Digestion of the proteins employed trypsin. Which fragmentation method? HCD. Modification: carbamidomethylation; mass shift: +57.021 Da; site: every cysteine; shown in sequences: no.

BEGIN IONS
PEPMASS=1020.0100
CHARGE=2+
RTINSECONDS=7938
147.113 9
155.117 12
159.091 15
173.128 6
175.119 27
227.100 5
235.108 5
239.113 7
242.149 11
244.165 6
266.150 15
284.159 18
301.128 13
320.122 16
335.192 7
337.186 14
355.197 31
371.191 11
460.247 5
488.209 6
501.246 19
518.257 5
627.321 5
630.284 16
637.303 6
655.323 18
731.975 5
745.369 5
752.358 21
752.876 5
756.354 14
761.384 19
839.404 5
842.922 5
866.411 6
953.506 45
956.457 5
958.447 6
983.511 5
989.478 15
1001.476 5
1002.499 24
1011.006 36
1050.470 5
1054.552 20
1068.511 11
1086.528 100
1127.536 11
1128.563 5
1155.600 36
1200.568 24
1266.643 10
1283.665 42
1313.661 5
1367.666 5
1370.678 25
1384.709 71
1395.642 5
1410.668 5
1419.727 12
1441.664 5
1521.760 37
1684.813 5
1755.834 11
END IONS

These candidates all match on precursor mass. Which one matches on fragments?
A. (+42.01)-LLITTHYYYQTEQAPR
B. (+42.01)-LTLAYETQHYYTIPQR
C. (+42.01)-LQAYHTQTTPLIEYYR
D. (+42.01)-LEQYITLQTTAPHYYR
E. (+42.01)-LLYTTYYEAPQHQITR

Final answer: C, (+42.01)-LQAYHTQTTPLIEYYR. b and y ions matched to peaks: 1 for A, 1 for B, 18 for C, 2 for D and 1 for E.

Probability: 0.99
Assigned peaks:
m/z 175.119: y1
m/z 235.108: AY internal
m/z 239.113: HT internal
m/z 266.150: b2-H2O
m/z 284.159: b2
m/z 301.128: YH internal
m/z 337.186: b3-H2O
m/z 355.197: b3
m/z 501.246: y3
m/z 518.257: b4
m/z 627.321: a5
m/z 630.284: y4
m/z 637.303: b5-H2O
m/z 655.323: b5
m/z 752.876: y12-NH3++
m/z 756.354: b6
m/z 761.384: y12++
m/z 842.922: y13++
m/z 866.411: b7-H2O
m/z 953.506: y7
m/z 1011.006: p-H2O++
m/z 1054.552: y8
m/z 1068.511: b9-H2O
m/z 1086.528: b9
m/z 1155.600: y9
m/z 1266.643: y10-NH3
m/z 1283.665: y10
m/z 1367.666: y11-NH3
m/z 1384.709: y11
m/z 1521.760: y12
m/z 1684.813: y13